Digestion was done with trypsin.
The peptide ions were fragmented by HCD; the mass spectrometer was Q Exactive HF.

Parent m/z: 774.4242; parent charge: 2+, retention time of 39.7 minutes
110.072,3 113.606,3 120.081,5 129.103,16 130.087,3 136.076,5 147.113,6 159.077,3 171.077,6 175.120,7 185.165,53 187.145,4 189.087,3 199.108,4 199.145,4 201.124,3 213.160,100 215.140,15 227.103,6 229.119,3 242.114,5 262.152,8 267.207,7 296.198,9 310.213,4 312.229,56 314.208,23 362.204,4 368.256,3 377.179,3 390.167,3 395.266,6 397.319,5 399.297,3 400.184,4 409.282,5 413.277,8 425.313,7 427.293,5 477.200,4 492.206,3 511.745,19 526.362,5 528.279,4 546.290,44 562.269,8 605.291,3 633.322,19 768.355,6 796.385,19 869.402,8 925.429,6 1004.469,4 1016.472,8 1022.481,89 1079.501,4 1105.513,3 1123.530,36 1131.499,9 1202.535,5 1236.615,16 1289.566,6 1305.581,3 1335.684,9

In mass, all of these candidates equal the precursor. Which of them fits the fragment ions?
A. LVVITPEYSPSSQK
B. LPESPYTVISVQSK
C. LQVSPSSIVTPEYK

Choice A, LVVITPEYSPSSQK. Compare the matched b and y ions: 16 for A, 2 for B and 1 for C.

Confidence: almost certain
Peaks accounted for:
| m/z | ion |
|---|---|
| 147.11 | y1 |
| 362.20 | y3 |
| 546.29 | y5 |
| 633.32 | y6 |
| 796.39 | y7 |
| 925.43 | y8 |
| 1022.48 | y9 |
| 511.75 | y9++ |
| 1123.53 | y10 |
| 562.27 | y10++ |
| 1236.62 | y11 |
| 1335.68 | y12 |
| 213.16 | b2 |
| 312.23 | b3 |
| 425.31 | b4 |
| 526.36 | b5 |
| 129.10 | y1-H2O |
| 130.09 | y1-NH3 |
| 528.28 | y5-H2O |
| 1004.47 | y9-H2O |
| 1105.51 | y10-H2O |
| 185.17 | a2 |
| 397.32 | a4 |
| 187.15 | int IT-CO |
| 199.11 | int TP |
| 199.15 | int VV |
| 215.14 | int IT |
| 227.10 | int PE |
| 296.20 | int VIT-H2O |
| 314.21 | int VIT |
| 390.17 | int PEY |
| 400.18 | int PSSQ |
| 413.28 | int VVIT |
| 477.20 | int PEYS |
| 136.08 | Y immonium |